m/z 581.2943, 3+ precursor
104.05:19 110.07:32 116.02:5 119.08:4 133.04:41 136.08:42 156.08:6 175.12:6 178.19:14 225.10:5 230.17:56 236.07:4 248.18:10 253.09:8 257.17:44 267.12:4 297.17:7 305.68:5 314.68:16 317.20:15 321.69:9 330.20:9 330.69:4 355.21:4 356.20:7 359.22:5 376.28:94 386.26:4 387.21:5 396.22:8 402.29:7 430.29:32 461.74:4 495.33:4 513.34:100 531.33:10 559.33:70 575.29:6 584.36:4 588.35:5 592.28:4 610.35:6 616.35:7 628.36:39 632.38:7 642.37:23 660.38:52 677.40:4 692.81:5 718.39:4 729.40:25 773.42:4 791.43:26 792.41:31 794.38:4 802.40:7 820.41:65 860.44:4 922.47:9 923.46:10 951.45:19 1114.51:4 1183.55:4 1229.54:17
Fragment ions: {"y1 +K[TMT6plex]": 376.28, "y2 +H": 513.34, "y2++": 257.17, "y3 +D": 628.36, "y3++": 314.68, "y4 +Y": 791.43, "y4++": 396.22, "y5 +M": 922.47, "y5++": 461.74, "y7 +TC[Carbamidomethyl]": 1183.55, "y7++": 592.28, "b1 +[TMT6plex]-S": 317.20, "b2 +L": 430.29, "b3 +E": 559.33, "b4 +T": 660.38, "b5 +C[Carbamidomethyl]": 820.41, "b6 +M": 951.45, "b7 +Y": 1114.51, "b8 +D": 1229.54, "y2-H2O": 495.33, "y3-H2O": 610.35, "y3-H2O++": 305.68, "y4-H2O": 773.42, "y4-H2O++": 387.21, "b4-H2O": 642.37, "b5-H2O": 802.40, "a2": 402.29, "a3": 531.33, "a4": 632.38, "a5": 792.41, "a6": 923.46, "prec-H2O+++": 575.29, "int. DH-CO": 225.10, "int. DH": 253.09, "immonium M": 104.05, "immonium H": 110.07, "immonium C(cam)": 133.04, "immonium Y": 136.08, "intact tag": 230.17}
Match: [TMT6plex]-SLETC[Carbamidomethyl]MYDHK[TMT6plex]
How sure: confident
Formula: C69[13C]8H122N16[15N]2O23S2
Precursor error: +1.7 ppm
Explained intensity: 85%
Backbone bonds with an ion: 9 of 9
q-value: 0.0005
Protein: Cytoplasmic dynein 1 heavy chain 1 (DYNC1H1, Q14204)
Species: Homo sapiens
Neutral mass: 1740.861 Da

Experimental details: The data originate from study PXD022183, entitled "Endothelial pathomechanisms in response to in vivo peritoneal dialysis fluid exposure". This one is from Homo sapiens. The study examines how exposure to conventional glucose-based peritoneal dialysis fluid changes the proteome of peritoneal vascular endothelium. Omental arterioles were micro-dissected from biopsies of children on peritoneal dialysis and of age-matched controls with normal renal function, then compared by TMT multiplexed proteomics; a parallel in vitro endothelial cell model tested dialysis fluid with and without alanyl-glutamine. Digestion: trypsin. Fragmentation: HCD; instrument: Q Exactive.